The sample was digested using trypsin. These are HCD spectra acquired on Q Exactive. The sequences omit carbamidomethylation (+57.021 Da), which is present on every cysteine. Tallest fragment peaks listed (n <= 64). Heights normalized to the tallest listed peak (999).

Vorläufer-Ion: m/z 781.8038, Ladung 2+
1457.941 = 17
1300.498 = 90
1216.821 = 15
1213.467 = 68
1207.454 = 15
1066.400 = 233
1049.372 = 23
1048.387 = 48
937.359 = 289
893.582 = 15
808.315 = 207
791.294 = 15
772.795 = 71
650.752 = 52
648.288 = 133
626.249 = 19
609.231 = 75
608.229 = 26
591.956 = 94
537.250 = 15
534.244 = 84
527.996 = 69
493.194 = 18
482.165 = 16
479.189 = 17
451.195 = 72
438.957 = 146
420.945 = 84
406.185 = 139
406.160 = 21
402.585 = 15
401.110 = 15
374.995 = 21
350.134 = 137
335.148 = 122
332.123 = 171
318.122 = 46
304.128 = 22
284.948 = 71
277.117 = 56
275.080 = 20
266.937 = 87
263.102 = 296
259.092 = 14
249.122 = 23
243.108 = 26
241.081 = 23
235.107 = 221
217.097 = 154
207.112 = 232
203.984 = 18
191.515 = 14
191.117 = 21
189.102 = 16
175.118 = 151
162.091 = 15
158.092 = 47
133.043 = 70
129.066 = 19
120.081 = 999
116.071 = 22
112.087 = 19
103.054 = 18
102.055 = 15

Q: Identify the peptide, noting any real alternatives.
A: FDSFEECNQACR (0.99)

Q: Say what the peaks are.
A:
120.081: imm F
263.102: b2
937.359: y7
1066.400: y8
235.107: a2
808.315: y6
332.123: b3-H2O
175.118: y1
406.185: y3
350.134: b3
648.288: y5
335.148: y2
1300.498: y10
534.244: y4
772.795: prec-H2O++
133.043: imm C(cam)
1213.467: y9
277.117: internal FE
650.752: y10++
1048.387: y8-H2O
158.092: y1-NH3
318.122: y2-NH3
608.229: b5-H2O
243.108: internal NQ
249.122: internal FE-CO
1049.372: y8-NH3
241.081: internal EE-H2O
406.160: internal FEE
275.080: internal CN
112.087: imm R-NH3
626.249: b5
493.194: internal SFEE
479.189: b4-H2O
791.294: y6-NH3
102.055: imm E
259.092: internal EE

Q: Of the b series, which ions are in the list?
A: b2, b3 and b5.

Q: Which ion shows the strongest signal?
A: m/z: 120.081 | Ion: imm F | Description: the immonium ion of phenylalanine